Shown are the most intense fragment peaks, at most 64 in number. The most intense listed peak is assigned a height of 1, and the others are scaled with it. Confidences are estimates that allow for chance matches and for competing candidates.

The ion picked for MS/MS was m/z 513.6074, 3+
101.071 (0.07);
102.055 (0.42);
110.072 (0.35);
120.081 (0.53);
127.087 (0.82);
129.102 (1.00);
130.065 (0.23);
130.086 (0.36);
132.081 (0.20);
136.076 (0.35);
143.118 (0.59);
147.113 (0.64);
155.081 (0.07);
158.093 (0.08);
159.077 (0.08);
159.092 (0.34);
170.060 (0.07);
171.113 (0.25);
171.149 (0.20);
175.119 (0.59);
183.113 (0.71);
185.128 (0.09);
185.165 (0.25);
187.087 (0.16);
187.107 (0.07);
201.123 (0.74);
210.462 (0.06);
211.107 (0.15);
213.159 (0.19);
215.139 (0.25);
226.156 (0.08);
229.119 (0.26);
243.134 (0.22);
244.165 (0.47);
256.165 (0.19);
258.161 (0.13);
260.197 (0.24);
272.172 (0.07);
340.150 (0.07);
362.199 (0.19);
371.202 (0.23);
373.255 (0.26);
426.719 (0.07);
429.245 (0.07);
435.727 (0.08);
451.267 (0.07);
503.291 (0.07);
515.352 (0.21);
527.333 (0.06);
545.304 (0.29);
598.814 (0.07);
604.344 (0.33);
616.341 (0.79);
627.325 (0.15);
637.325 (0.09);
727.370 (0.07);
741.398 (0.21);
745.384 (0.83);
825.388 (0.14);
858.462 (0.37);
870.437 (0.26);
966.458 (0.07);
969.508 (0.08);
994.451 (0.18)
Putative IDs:
- EVEVLVEHTQSLR: 0.90
Mods: none
Elemental formula: C66H111N19O23
Monoisotopic mass: 1537.8100 Da
Precursor error: -6.3 ppm
Explained intensity: 25%
Bonds covered: 7 of 12
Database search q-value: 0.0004
From protein: Uncharacterized protein (PHATRDRAFT_49956, B7GCF6)
Ion assignments:
101.071 (0.07) immonium Q;
102.055 (0.42) a1;
110.072 (0.35) immonium H;
120.081 (0.53) unknown;
127.087 (0.82) unknown;
129.102 (1.00) unknown;
130.065 (0.23) unknown;
130.086 (0.36) unknown;
132.081 (0.20) unknown;
136.076 (0.35) unknown;
143.118 (0.59) unknown;
147.113 (0.64) unknown;
155.081 (0.07) unknown;
158.093 (0.08) y1-NH3;
159.077 (0.08) unknown;
159.092 (0.34) unknown;
170.060 (0.07) unknown;
171.113 (0.25) unknown;
171.149 (0.20) unknown;
175.119 (0.59) y1;
183.113 (0.71) unknown;
185.128 (0.09) unknown;
185.165 (0.25) unknown;
187.087 (0.16) unknown;
187.107 (0.07) unknown;
201.123 (0.74) a2;
210.462 (0.06) unknown;
211.107 (0.15) b2-H2O;
213.159 (0.19) unknown;
215.139 (0.25) unknown;
226.156 (0.08) unknown;
229.119 (0.26) b2;
243.134 (0.22) unknown;
244.165 (0.47) unknown;
256.165 (0.19) unknown;
258.161 (0.13) unknown;
260.197 (0.24) unknown;
272.172 (0.07) unknown;
340.150 (0.07) b3-H2O;
362.199 (0.19) y6-H2O++;
371.202 (0.23) y6++;
373.255 (0.26) unknown;
426.719 (0.07) y7-H2O++;
429.245 (0.07) unknown;
435.727 (0.08) y7++;
451.267 (0.07) unknown;
503.291 (0.07) y4;
515.352 (0.21) unknown;
527.333 (0.06) unknown;
545.304 (0.29) unknown;
598.814 (0.07) unknown;
604.344 (0.33) y5;
616.341 (0.79) unknown;
627.325 (0.15) unknown;
637.325 (0.09) unknown;
727.370 (0.07) unknown;
741.398 (0.21) y6;
745.384 (0.83) unknown;
825.388 (0.14) unknown;
858.462 (0.37) unknown;
870.437 (0.26) y7;
966.458 (0.07) unknown;
969.508 (0.08) y8;
994.451 (0.18) unknown

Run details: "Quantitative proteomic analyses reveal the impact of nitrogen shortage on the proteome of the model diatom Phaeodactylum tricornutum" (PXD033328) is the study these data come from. Sample organism: Phaeodactylum tricornutum. Sample conditions: strain: Pt1 CCMP2561; material: cells; time: 7 days. The digest was prepared with trypsin. How were the spectra acquired? On Q Exactive HF, using HCD.